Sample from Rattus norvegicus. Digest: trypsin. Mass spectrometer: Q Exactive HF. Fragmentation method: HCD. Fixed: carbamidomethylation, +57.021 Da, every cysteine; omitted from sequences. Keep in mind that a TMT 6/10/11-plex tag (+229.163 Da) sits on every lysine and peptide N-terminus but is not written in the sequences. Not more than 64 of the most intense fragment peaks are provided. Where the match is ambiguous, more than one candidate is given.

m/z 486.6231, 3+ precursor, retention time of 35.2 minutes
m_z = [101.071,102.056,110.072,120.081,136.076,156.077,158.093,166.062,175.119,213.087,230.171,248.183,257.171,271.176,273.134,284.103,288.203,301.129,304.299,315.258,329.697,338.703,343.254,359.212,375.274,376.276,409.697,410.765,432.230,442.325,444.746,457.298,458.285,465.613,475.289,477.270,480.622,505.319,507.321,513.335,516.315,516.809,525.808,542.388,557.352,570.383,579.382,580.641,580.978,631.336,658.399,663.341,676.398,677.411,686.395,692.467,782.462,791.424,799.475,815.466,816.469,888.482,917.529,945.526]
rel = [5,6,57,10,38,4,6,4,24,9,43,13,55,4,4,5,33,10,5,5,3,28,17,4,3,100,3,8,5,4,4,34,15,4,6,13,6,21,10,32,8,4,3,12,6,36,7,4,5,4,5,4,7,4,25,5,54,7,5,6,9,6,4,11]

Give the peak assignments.
376.276 y(1) +K
513.335 y(2) +H
257.171 y(2) 2+
676.398 y(3) +Y
338.703 y(3) 2+
791.424 y(4) +D
888.482 y(5) +P
444.746 y(5) 2+
343.254 b(1) +L
457.298 b(2) +N
570.383 b(3) +L
782.462 b(5) +PD
945.526 b(6) +Y
315.258 a(1)
542.388 a(3)
917.529 a(6)
480.622 precursor-H2O 3+
213.087 internal-PD
273.134 internal-YH-CO
301.129 internal-YH
110.072 imm H
136.076 imm Y
230.171 cleaved tag

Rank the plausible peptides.
  LNLPDYHK (high, 99%)

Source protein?
Brd3 protein (Brd3, A0A0G2K5C4), residues 68 to 75.

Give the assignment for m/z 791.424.
What appears at m/z 791.424 is y(4), namely the last 4 residues (DYHK), charge 1+.

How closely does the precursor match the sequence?
From the calculated m/z, 486.6221, an error of +2.1 ppm follows.

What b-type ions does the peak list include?
b1, b2, b3, b5 and b6.